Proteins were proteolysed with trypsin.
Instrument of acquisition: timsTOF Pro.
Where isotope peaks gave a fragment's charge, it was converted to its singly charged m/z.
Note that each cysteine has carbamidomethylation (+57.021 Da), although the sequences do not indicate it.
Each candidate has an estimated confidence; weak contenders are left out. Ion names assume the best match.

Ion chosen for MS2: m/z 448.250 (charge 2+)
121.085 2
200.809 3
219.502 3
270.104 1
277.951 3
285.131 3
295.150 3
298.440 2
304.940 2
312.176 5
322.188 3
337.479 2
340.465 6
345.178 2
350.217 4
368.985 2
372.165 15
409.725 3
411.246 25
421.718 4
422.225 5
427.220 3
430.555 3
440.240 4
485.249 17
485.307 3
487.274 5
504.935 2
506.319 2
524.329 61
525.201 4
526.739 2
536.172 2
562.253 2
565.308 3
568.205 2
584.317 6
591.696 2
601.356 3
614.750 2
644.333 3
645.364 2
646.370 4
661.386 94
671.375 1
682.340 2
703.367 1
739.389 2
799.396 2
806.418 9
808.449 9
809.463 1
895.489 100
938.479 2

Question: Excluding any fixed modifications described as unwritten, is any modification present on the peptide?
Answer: No, none to report.

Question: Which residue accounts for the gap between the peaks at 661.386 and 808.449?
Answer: With a residue mass of 147.068, phenylalanine (F) matches the gap of 147.063.

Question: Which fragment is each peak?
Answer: 895.49: precursor+, 661.39: y5+, 524.33: y4+, 411.25: y3+, 485.25: b4+, 372.17: b3+, 808.45: y6+, 584.32: b5+, 487.27: int(HLVH), 312.18: y2+, 350.22: int(HLV), 285.13: int(FH), 295.15: y2-NH3+, 506.32: y4-H2O+, 703.37: b6-H2O+

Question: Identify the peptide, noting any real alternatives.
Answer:
- SFHLVHR (0.99)

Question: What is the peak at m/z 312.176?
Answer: m/z 312.176 is assigned as y2+, that is, the last 2 residues (HR), charge 1+.

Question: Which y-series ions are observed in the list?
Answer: y2, y3, y4, y5 and y6.

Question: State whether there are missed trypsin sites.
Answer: None were missed.